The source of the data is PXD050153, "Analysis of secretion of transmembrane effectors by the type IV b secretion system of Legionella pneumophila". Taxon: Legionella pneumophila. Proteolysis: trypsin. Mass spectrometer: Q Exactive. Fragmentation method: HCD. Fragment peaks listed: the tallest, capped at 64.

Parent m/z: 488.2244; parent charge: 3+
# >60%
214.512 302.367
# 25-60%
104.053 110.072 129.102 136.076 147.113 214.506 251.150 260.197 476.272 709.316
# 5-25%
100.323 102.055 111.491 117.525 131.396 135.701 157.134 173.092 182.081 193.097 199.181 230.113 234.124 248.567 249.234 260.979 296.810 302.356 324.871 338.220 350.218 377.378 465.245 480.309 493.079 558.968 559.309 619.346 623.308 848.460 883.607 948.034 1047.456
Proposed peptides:
1. LHVDEDMM[+15.9949]SEIK | fairly confident
Modified residues: oxidation on M8 | Calculated mass: 1461.6480 Da | Intensity explained: 45% | Species: Legionella pneumophila | Measured neutral mass: 1461.651 Da | Residues whose order the peaks leave open: L1-H2, E5-D6, S9-E10
Fragment assignments: 147.113 (y1), 260.197 (y2), 476.272 (y4), 623.308 (y5), 251.150 (b2), 350.218 (b3), 465.245 (b4), 709.316 (b6), 129.102 (y1-H2O), 559.309 (y5-CH4SO), 102.055 (immonium E), 104.053 (immonium M), 110.072 (immonium H)